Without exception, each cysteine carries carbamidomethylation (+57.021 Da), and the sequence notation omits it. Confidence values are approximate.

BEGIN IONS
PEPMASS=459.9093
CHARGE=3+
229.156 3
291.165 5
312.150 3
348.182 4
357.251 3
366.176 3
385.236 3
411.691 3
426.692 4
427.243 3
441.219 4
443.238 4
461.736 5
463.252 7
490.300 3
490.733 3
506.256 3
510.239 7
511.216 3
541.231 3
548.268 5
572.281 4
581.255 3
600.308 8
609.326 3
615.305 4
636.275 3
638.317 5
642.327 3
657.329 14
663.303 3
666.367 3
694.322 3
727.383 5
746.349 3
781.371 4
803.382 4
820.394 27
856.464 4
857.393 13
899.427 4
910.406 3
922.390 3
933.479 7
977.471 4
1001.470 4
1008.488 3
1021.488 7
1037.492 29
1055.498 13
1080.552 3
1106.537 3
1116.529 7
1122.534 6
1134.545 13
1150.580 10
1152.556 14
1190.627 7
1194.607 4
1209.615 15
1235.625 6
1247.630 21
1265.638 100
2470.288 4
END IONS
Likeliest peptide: PSIFIYGHTASGK - 99%
Modifications: none
Elemental formula: C64H96N16O18
Calculated mass: 1376.7089 Da
Intensity explained: 15%
Bonds covered: 7 of 12
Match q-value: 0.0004
Organism: Mus musculus
Termini: one end was not made by the enzyme
Interpreted peaks: 291.165 = y3 | 463.252 = y5 | 600.308 = y6 | 657.329 = y7 | 820.394 = y8 | 933.479 = y9 | 1080.552 = y10

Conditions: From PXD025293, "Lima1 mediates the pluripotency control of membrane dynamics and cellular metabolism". Source species: Mus musculus. Sample conditions: treatment: proximity-dependent biotinylation of Lima1 interactors; extract: anti-biotin antibody enrichment of biotinylated peptides. Protein cleavage by trypsin. Instrument of acquisition: timsTOF Pro. Processing: isotope clusters collapsed and converted to charge 1; other peaks left as measured.